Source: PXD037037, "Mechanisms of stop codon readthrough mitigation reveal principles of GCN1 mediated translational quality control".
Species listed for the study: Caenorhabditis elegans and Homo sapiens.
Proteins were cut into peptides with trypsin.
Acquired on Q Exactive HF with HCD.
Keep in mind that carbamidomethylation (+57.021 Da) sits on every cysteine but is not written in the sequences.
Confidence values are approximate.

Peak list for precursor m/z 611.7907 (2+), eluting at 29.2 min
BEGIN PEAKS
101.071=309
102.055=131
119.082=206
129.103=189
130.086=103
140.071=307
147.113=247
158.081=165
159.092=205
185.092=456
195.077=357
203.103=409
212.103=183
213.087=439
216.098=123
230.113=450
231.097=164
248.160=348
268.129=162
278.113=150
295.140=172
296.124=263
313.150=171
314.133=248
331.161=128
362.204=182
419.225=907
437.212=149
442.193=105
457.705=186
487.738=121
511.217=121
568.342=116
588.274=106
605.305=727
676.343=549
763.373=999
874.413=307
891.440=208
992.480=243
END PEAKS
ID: ETTQSAWGNTK
ID confidence: 99%
Mods: none
Molecular formula: C51H79N15O20
Monoisotopic mass: 1221.5626 Da
Share of listed intensity explained: 76%
Bonds covered: 9 of 10
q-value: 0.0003
Protein: NADH dehydrogenase [ubiquinone] iron-sulfur protein 4, mitochondrial (lpd-5, Q9N4L8)
Species: Caenorhabditis elegans
Residues the ladder does not order: E1-T2
Ions assigned:
101.071 → imm Q
102.055 → a1
129.103 → y1-H2O
130.086 → y1-NH3
147.113 → y1
159.092 → imm W
203.103 → a2
212.103 → TQ-H2O internal
213.087 → b2-H2O
216.098 → QS internal
230.113 → TQ internal
231.097 → b2
248.160 → y2
313.150 → TTQ-H2O internal
314.133 → b3-H2O
331.161 → TTQ internal
362.204 → y3
419.225 → y4
437.212 → y8-H2O^2
442.193 → b4-H2O
487.738 → y9-H2O^2
588.274 → y5-NH3
605.305 → y5
676.343 → y6
763.373 → y7
874.413 → y8-NH3
891.440 → y8
992.480 → y9